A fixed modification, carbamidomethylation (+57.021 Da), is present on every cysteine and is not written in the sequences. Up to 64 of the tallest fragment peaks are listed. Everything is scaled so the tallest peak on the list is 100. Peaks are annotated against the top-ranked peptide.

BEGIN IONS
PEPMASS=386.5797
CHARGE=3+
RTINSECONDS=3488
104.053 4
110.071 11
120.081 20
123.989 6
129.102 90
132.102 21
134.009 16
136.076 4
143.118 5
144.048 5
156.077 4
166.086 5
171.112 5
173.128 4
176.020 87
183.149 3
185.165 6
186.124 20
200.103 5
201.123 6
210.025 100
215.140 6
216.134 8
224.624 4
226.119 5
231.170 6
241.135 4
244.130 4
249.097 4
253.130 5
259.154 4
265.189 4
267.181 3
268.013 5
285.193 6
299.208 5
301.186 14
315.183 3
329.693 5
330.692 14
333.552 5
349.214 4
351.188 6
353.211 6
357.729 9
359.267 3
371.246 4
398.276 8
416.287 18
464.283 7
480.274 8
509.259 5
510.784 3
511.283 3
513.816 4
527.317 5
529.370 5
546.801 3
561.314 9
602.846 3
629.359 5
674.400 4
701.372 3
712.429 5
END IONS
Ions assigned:
* 132.102 = y1+ +L
* 231.170 = y2+ +V
* 359.267 = y3+ +K
* 416.287 = y4+ +G
* 529.370 = y5+ +I
* 265.189 = y5++
* 129.102 = b2++ +KK
* 629.359 = b5+ +EDK
* 315.183 = b5++
* 464.283 = b8++ +IGK
* 513.816 = b9++ +V
* 398.276 = y4-H2O+
* 285.193 = internal GKV
* 299.208 = internal KIG
Proposed sequence: KKEDKIGKVL, low; or SKDKGLLGKVL, low
The evidence is split between these peptides.

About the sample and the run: The sample was prepared from Homo sapiens. The sample: material: prefrontal cortex, sarkosyl-insoluble filament extract; clinical group: FTLD-TDP type C; extract: sarkosyl-insoluble, chymotrypsin digest; fraction: 4. The sample was digested using chymotrypsin. Mass spectrometer: Q Exactive Plus. Fragmentation method: HCD.